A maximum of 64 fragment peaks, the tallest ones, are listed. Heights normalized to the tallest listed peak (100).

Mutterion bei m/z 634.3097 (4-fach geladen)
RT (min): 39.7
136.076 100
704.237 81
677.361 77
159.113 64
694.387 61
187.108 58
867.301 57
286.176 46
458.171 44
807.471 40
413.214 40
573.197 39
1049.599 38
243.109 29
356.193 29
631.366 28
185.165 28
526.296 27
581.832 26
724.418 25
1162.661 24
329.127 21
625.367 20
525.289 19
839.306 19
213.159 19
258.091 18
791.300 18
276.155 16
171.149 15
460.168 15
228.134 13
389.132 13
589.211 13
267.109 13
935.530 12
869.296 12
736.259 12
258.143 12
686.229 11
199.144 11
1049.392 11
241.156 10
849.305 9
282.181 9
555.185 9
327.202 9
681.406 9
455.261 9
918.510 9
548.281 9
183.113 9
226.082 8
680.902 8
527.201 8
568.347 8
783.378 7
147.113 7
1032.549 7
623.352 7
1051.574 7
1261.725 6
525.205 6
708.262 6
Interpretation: no reliable match

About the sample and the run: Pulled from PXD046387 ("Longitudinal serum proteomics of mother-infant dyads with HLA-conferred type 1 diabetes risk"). The biological source of the sample is Homo sapiens. Sample conditions: material: cord blood serum; clinical group: HLA-conferred type 1 diabetes risk; time: birth. Peptides were generated by digestion with trypsin. How were the spectra acquired? On Q Exactive HF, using HCD.